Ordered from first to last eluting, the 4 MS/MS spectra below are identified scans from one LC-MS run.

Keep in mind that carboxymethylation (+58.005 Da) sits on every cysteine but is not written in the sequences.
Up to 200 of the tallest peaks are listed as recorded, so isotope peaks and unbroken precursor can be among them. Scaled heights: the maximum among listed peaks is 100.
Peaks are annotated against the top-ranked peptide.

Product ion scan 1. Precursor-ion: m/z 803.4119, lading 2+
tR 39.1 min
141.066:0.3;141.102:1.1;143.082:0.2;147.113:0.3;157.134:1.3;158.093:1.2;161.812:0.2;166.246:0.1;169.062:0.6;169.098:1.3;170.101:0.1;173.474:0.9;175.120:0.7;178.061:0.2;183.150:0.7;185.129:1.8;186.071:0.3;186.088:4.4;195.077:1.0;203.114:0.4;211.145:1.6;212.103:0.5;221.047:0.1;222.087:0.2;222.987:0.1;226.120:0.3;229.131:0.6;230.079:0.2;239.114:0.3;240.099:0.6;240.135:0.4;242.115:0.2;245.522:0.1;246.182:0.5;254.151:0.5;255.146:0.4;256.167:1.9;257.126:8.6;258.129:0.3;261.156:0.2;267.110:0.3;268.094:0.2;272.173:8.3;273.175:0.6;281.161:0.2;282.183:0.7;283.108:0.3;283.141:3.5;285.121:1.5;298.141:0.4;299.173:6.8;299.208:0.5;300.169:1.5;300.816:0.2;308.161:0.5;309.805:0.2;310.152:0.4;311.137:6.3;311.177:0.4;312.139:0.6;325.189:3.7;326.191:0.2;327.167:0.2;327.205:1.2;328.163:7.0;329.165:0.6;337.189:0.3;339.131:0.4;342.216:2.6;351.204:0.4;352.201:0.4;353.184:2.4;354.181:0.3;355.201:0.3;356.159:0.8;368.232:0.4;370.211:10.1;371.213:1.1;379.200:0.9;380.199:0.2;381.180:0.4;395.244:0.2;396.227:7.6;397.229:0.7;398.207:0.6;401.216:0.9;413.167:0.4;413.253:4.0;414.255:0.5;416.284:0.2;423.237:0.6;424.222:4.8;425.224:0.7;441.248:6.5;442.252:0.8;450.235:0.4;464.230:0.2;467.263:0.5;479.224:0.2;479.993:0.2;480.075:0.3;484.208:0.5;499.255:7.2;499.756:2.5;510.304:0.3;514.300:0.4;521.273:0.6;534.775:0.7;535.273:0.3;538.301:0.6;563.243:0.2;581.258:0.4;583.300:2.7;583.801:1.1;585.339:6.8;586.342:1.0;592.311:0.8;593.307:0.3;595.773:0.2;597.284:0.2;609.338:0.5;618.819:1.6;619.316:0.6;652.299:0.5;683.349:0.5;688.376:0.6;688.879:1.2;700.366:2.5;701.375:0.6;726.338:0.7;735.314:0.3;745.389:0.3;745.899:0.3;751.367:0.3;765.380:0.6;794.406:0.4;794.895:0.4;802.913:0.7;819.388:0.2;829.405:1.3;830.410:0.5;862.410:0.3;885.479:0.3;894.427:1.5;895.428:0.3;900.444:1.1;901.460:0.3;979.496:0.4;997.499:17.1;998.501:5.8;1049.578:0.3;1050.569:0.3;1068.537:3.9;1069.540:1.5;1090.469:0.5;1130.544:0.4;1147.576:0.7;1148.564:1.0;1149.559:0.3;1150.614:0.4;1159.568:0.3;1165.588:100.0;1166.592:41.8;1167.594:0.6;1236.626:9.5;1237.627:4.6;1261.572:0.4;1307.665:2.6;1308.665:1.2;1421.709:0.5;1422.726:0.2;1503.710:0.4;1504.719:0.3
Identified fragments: 175.120 = y1; 272.173 = y2; 401.216 = y3; 514.300 = y4; 585.339 = y5; 700.366 = y6; 829.405 = y7; 900.444 = y8; 997.499 = y9; 499.255 = y9(2+); 1068.537 = y10; 534.775 = y10(2+); 1165.588 = y11; 583.300 = y11(2+); 1236.626 = y12; 618.819 = y12(2+); 1307.665 = y13; 1421.709 = y14; 185.129 = b2; 299.173 = b3; 370.211 = b4; 441.248 = b5; 538.301 = b6; 609.338 = b7; 158.093 = y1-17; 255.146 = y2-17; 979.496 = y9-18; 1147.576 = y11-18; 1148.564 = y11-17; 281.161 = b3-18; 352.201 = b4-18; 353.184 = b4-17; 423.237 = b5-18; 424.222 = b5-17; 521.273 = b6-17; 592.311 = b7-17; 688.376 = b8-18; 157.134 = a2; 342.216 = a4; 413.253 = a5; 510.304 = a6; 794.406 = precursor-18(2+); 141.102 = internal AP-28; 143.082 = internal AA; 169.098 = internal AP; 186.088 = internal AN; 240.135 = internal AAP; 257.126 = internal ANA; 298.141 = internal PAE; 328.163 = internal ANAA; 337.189 = internal APAP; 354.181 = internal NAAP; 413.167 = internal PAED; 484.208 = internal PAEDA; 581.258 = internal PAPAED; 170.101 = internal AP iso1; 258.129 = internal ANA iso1; 273.175 = y2 iso1; 329.165 = internal ANAA iso1; 371.213 = b4 iso1; 414.255 = a5 iso1; 425.224 = b5-17 iso1; 442.252 = b5 iso1; 499.756 = y9(2+) iso1; 535.273 = y10(2+) iso1; 583.801 = y11(2+) iso1; 586.342 = y5 iso1; 619.316 = y12(2+) iso1; 701.375 = y6 iso1; 830.410 = y7 iso1; 998.501 = y9 iso1; 1069.540 = y10 iso1; 1149.559 = y11-17 iso1; 1166.592 = y11 iso1; 1167.594 = y11 iso2; 1237.627 = y12 iso1; 1308.665 = y13 iso1
Sequence: LANAAPAPAEDAIEPR
ID confidence: 99%
Alternative assignments: none
Neutral mass: 1604.809 Da | Stretches of unproven order: L1-A2

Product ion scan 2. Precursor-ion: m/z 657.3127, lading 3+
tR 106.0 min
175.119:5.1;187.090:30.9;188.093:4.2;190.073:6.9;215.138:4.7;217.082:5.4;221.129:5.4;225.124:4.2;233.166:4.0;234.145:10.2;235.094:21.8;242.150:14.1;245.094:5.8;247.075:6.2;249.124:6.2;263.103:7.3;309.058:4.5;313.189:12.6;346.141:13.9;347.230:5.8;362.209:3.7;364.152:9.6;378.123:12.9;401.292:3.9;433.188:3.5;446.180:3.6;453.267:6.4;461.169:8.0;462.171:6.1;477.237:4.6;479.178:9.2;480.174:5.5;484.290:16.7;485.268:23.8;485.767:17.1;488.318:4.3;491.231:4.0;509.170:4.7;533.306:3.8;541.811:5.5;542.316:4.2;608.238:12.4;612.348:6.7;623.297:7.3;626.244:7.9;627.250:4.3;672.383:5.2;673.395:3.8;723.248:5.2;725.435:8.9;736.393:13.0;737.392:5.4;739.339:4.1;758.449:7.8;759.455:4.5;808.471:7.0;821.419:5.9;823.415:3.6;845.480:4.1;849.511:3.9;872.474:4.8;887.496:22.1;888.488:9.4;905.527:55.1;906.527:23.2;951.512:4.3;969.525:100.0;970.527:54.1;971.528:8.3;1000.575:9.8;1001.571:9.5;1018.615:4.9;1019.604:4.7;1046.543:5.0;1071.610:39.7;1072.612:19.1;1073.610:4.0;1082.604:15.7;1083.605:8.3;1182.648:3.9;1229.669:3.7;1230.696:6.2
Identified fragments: 234.145 = y2; 347.230 = y3; 484.290 = y4; 612.348 = y5; 725.435 = y6; 872.474 = y7; 969.525 = y8; 485.268 = y8(2+); 1082.604 = y9; 541.811 = y9(2+); 1229.669 = y10; 378.123 = b3; 808.471 = y7-64; 905.527 = y8-64; 951.512 = y8-18; 453.267 = y8-64(2+); 1018.615 = y9-64; 723.248 = b6-18; 235.094 = a2; 346.141 = internal FDT-18; 362.209 = internal TFL; 364.152 = internal FDT; 477.237 = internal DTFL; 479.178 = internal DFDT; 509.170 = internal MDFD; 623.297 = internal PM[+15.9949]LQH; 485.767 = y8(2+) iso1; 542.316 = y9(2+) iso1; 906.527 = y8-64 iso1; 970.527 = y8 iso1; 971.528 = y8 iso2; 1083.605 = y9 iso1
Sequence: MMDFDTFLPM[+15.9949]LQHISK
ID confidence: 99%
Alternative assignments: none
Neutral mass: 1968.916 Da | Stretches of unproven order: M1-D3, F4-T6, S15-K16

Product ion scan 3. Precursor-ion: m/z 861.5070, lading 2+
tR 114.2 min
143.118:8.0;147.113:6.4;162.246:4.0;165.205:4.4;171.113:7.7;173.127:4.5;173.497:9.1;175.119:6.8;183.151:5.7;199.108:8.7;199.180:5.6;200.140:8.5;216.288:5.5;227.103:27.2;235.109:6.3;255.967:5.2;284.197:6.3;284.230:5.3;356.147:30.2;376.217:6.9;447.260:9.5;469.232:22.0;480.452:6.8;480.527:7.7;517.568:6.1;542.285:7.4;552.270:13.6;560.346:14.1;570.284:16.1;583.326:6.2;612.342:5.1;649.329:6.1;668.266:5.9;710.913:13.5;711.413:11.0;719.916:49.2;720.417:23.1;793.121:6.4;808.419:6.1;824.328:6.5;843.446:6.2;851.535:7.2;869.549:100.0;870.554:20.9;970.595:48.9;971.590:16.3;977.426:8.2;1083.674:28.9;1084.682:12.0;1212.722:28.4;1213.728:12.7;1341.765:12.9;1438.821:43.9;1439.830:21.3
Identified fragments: 147.113 = y1; 376.217 = y3; 447.260 = y4; 560.346 = y5; 869.549 = y8; 970.595 = y9; 1083.674 = y10; 1212.722 = y11; 1341.765 = y12; 1438.821 = y13; 719.916 = y13(2+); 171.113 = b2; 284.197 = b3; 851.535 = y8-18; 710.913 = y13-18(2+); 143.118 = a2; 199.108 = internal TP; 227.103 = internal PE; 356.147 = internal PEE; 469.232 = internal LPEE; 711.413 = y13-18(2+) iso1; 720.417 = y13(2+) iso1; 870.554 = y8 iso1; 971.590 = y9 iso1; 1084.682 = y10 iso1; 1213.728 = y11 iso1; 1439.830 = y13 iso1
Sequence: GLLPEELTPLVLATQK
ID confidence: 99%
Alternative assignments: none
Neutral mass: 1720.999 Da | Stretches of unproven order: G1-L2, P9-V11, T14-Q15

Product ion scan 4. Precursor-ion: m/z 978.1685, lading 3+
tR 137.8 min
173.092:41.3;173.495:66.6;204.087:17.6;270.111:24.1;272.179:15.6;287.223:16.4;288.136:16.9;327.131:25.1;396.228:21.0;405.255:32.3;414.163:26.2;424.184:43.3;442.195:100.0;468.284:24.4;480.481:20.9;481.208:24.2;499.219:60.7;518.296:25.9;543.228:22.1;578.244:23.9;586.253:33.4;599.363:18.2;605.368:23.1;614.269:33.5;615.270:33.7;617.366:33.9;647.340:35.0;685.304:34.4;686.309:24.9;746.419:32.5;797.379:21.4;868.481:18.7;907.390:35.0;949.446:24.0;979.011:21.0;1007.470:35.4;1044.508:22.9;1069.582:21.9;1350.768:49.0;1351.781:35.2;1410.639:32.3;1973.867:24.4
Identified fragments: 173.092 = y2; 442.195 = y5; 499.219 = y6; 586.253 = y7; 518.296 = b5; 617.366 = b6; 746.419 = b7; 1350.768 = b13; 270.111 = y3-18; 327.131 = y4-18; 424.184 = y5-18; 481.208 = y6-18; 1410.639 = y16-18; 288.136 = b3-18; 599.363 = b6-18; 396.228 = internal PGAGL; 605.368 = internal PPPLSL; 1351.781 = b13 iso1
Sequence: FSAVLVEPPPLSLPGAGLSAQDLSSGPGDGP
ID confidence: 90%
Alternative assignments: none
Neutral mass: 2931.484 Da | Stretches of unproven order: F1-L5, P8-L13, P14-S24, P27-D29, G30-P31

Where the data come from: Sample: Sus scrofa. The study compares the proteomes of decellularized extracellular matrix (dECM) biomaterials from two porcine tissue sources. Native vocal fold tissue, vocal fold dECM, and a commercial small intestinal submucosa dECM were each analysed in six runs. Sample conditions: material: vocal fold; treatment: decellularized. Peptides were produced with trypsin as the protease. Data acquired on Orbitrap Fusion.